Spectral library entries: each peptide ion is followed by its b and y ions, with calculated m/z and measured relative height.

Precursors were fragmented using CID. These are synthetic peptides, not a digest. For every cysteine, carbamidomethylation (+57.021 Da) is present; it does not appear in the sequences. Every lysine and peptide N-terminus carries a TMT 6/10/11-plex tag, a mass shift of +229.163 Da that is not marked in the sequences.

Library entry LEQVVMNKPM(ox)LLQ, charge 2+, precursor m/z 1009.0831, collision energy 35
343.254  9 "b1"
472.297  32 "b2"
600.355  49 "b3"
617.333  13 "y5"
699.424  55 "b4"
700.920  72 "b8++"
749.447  6 "b9++"
798.492  60 "b5"
822.965  21 "b10++"
879.507  74 "b11++"
929.533  38 "b6"
936.049  100 "b12++"
974.591  13 "y6"
1043.576  26 "b7"
1088.634  19 "y7"
1219.674  26 "y8"
1318.742  21 "y9"
1400.834  79 "b8"
1417.811  6 "y10"
1545.869  9 "y11"
1674.912  4 "y12"

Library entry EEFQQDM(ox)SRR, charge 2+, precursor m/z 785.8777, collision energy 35
331.220  4 "y2"
359.213  11 "b1"
418.252  2 "y3"
488.255  21 "b2"
542.254  4 "y8++"
565.287  46 "y4"
606.775  29 "y9++"
635.324  4 "b3"
680.314  4 "y5"
698.822  12 "b9++"
763.382  12 "b4"
891.441  7 "b5"
1006.468  100 "b6"
1083.500  9 "y8"
1212.543  4 "y9"
1396.636  38 "b9"

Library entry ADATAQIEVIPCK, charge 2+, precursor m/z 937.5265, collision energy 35
301.207  2 "b1"
376.276  11 "y1"
416.234  12 "b2"
487.271  4 "b3"
536.306  5 "y2"
544.323  1 "y7++"
588.319  4 "b4"
633.359  100 "y3"
659.356  8 "b5"
729.913  2 "y11++"
746.443  22 "y4"
787.415  21 "b6"
845.512  10 "y5"
900.499  20 "b7"
974.554  12 "y6"
1029.541  29 "b8"
1087.638  10 "y7"
1128.610  43 "b9"
1215.697  6 "y8"
1241.694  60 "b10"
1286.734  4 "y9"
1387.782  2 "y10"
1458.819  5 "y11"
1498.777  2 "b12"

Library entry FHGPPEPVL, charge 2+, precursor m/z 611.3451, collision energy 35
231.170  2 "y2"
328.223  27 "y3"
334.690  4 "b4++"
377.239  4 "b1"
383.216  1 "b5++"
423.229  1 "y8++"
447.737  39 "b6++"
496.264  53 "b7++"
514.298  27 "b2"
545.798  100 "b8++"
554.318  17 "y5"
571.319  25 "b3"
651.371  18 "y6"
668.372  5 "b4"
708.393  13 "y7"
765.424  1 "b5"
845.452  4 "y8"
894.467  79 "b6"

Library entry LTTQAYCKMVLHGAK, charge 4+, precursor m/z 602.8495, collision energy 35
321.200  24 "y4++"
343.254  4 "b1"
376.276  25 "y1"
377.742  7 "y5++"
427.276  10 "y6++"
444.302  3 "b2"
447.313  20 "y2"
447.953  5 "y8+++"
492.797  3 "y7++"
501.296  5 "y9+++"
504.334  89 "y3"
545.350  7 "b3"
555.651  7 "y10+++"
579.330  3 "y11+++"
622.016  1 "y12+++"
635.688  25 "b12+++"
641.393  36 "y4"
654.695  21 "b13+++"
655.699  8 "y13+++"
671.426  6 "y8++"
673.408  14 "b4"
678.374  10 "b14+++"
689.381  5 "y14+++"
712.902  28 "b8++"
744.445  23 "b5"
751.441  54 "y9++"
754.477  20 "y5"
778.422  51 "b9++"
827.957  78 "b10++"
832.973  7 "y10++"
853.546  3 "y6"
868.491  3 "y11++"
884.499  100 "b11++"
907.509  5 "b6"

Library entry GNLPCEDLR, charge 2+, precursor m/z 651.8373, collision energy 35
287.192  1 "b1"
288.203  70 "y2"
401.235  6 "b2"
403.230  4 "y3"
514.319  19 "b3"
771.402  3 "b5"
789.356  10 "y6"
900.445  7 "b6"
902.440  2 "y7"
1015.472  100 "b7"
1016.483  38 "y8"
1128.556  4 "b8"

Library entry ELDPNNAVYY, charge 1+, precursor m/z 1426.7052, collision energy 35
472.297  5 "b2"
515.250  2 "y4"
587.324  100 "b3"
798.419  6 "b5"
840.389  12 "y7"
912.462  19 "b6"
955.416  9 "y8"
983.500  52 "b7"
1082.568  97 "b8"
1245.631  78 "b9"

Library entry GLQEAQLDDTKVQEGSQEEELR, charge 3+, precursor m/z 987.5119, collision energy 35
287.192  2 "b1"
288.203  3 "y2"
400.276  5 "b2"
417.246  5 "y3"
528.334  9 "b3"
546.288  7 "y4"
657.377  13 "b4"
675.331  2 "y5"
728.414  10 "b5"
803.389  2 "y6"
829.462  19 "b11++"
830.939  3 "y12++"
856.473  10 "b6"
878.996  18 "b12++"
881.463  100 "y13++"
890.421  3 "y7"
938.976  59 "y14++"
943.025  10 "b13++"
947.443  24 "y8"
969.557  14 "b7"
996.490  1 "y15++"
1007.547  21 "b14++"
1036.057  5 "b15++"
1053.032  6 "y16++"
1076.485  6 "y9"
1079.573  6 "b16++"
1084.584  36 "b8"
1117.061  2 "y17++"
1143.603  7 "b17++"
1152.579  15 "y18++"
1199.611  58 "b9"
1204.544  10 "y10"
1208.124  18 "b18++"
1217.101  5 "y19++"
1272.645  20 "b19++"
1281.130  4 "y20++"
1300.658  2 "b10"
1303.612  9 "y11"
1337.166  23 "b20++"
1393.708  19 "b21++"
1761.918  1 "y13"
1876.945  2 "y14"

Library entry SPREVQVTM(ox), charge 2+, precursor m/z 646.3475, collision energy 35
463.766  33 "b6++"
513.301  33 "b7++"
563.825  100 "b8++"
975.493  17 "y8"
1025.594  33 "b7"

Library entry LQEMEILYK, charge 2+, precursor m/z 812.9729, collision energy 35
343.254  34 "b1"
376.276  66 "y1"
471.313  35 "b2"
539.339  100 "y2"
600.355  73 "b3"
652.423  86 "y3"
731.396  39 "b4"
765.507  67 "y4"
860.439  97 "b5"
894.550  39 "y5"
973.523  88 "b6"
1025.590  72 "y6"
1086.607  89 "b7"
1154.633  33 "y7"
1249.670  44 "b8"
1282.691  48 "y8"